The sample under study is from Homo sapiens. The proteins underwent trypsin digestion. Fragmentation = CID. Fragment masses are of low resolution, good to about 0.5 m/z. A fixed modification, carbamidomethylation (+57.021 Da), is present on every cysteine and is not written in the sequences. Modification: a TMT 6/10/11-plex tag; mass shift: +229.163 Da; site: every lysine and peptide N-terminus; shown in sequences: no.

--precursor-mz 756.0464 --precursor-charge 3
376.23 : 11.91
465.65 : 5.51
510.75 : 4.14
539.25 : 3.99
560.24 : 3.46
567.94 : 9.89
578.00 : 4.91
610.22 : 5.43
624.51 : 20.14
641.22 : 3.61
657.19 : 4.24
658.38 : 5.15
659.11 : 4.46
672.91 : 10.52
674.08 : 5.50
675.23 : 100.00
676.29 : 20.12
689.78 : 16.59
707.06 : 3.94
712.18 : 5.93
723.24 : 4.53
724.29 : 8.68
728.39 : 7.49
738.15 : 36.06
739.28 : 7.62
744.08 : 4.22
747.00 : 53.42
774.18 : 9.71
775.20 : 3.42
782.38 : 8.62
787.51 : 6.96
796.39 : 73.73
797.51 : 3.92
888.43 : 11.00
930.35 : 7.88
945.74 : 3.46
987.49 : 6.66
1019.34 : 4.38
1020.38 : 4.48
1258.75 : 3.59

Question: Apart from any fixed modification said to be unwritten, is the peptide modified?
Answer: No, none.

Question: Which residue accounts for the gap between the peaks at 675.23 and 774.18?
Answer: A difference of 98.95 is observed; it matches valine (V), residue mass 99.07.

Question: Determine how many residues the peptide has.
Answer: It has 16 residues.

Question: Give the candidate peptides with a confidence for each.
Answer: QHSGDHENLMNVPSDK, 0.99

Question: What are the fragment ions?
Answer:
376.23: y1
560.24: y3-H2O
567.94: b8^2
624.51: b9^2
657.19: y4-H2O
675.23: y4
676.29: y4 13C
689.78: b10^2
738.15: b11-H2O^2 or b11-NH3^2
747.00: b11^2
774.18: y5
775.20: y5 13C
796.39: b12^2
888.43: y6 or b14^2
1019.34: y7
1020.38: b7

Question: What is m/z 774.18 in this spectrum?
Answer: m/z: 774.18 | Ion: y5 | Description: the last 5 residues (VPSDK), charge 1+

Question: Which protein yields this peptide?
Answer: Phosphoprotein associated with glycosphingolipid-enriched microdomains 1 (PAG1, Q9NWQ8), residues 48 to 63.

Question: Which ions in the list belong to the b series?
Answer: b7, b8, b9, b10, b11 and b12.